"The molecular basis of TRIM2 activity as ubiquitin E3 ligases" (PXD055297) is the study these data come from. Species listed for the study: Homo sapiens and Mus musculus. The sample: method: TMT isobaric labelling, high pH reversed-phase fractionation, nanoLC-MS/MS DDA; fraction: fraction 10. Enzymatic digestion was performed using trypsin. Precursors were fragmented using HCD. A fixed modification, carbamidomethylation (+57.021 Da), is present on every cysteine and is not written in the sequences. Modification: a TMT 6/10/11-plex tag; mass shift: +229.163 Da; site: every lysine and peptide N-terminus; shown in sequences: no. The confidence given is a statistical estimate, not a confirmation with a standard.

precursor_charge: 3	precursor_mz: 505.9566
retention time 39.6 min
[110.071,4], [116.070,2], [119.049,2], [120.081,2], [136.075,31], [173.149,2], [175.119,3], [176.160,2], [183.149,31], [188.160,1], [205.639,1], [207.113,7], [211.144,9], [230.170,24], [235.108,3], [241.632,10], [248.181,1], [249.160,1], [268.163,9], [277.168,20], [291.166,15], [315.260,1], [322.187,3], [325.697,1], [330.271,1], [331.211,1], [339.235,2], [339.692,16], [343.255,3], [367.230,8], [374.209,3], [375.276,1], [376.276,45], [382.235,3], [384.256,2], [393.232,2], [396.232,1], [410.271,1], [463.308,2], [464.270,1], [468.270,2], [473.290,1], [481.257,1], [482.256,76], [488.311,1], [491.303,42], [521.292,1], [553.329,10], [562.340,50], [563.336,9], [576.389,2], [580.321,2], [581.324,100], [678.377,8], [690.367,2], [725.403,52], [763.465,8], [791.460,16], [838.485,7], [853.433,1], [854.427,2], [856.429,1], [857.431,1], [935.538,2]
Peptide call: HDVPIYADK
Certainty: 0.99
Chemical formula: C64[13C]8H112N14[15N]2O19
Cleavages seen: 8 of 8
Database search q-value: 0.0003
Precursor neutral mass: 1514.848 Da
Peptide ends: one end was not made by the enzyme
Labelled peaks: 581.324 b3, 482.256 b2, 725.403 y4, 562.340 y3, 376.276 y1, 491.303 y2, 136.075 Imm-Y, 183.149 internal PI-CO, 230.170 intact tag, 791.460 b5, 339.692 b4++, 291.166 b3++, 553.329 a3, 241.632 b2++, 211.144 internal PI, 367.230 b1, 678.377 b4, 763.465 a5, 207.113 internal YA-CO, 838.485 y5, 110.071 Imm-H, 235.108 internal YA, 374.209 internal PIY, 468.270 y6++, 935.538 y6, 339.235 a1, 396.232 b5++, 473.290 y2-H2O